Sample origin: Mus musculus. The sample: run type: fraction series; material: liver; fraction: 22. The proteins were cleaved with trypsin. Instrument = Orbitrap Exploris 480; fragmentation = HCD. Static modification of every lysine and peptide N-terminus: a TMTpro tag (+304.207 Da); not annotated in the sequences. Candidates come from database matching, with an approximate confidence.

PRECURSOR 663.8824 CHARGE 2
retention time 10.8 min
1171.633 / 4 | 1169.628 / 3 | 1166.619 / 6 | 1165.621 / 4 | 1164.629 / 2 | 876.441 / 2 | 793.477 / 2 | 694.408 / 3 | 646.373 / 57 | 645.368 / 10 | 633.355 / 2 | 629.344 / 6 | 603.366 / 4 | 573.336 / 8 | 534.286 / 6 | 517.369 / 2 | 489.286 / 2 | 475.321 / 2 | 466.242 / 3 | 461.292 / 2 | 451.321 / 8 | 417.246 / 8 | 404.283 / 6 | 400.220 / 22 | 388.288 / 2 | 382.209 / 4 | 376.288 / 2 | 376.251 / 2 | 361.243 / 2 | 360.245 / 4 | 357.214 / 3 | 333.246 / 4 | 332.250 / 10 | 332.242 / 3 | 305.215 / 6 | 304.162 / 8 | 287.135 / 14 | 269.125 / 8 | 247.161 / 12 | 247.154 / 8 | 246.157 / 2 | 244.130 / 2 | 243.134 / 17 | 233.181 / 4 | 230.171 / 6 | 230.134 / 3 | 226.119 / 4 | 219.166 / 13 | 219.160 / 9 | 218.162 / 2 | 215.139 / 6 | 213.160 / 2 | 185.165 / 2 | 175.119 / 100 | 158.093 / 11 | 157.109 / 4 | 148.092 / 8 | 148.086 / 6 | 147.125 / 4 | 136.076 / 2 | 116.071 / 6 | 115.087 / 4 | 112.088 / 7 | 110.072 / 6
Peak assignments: 305.215 = tag ion | 451.321 = y1 | 534.286 = b2 | 633.355 = b3 | 694.408 = y4 | 793.477 = y5 | 876.441 = b6
Peptide matches:
1. NDVGGEK: 0.80
Neutral mass: 1325.750 Da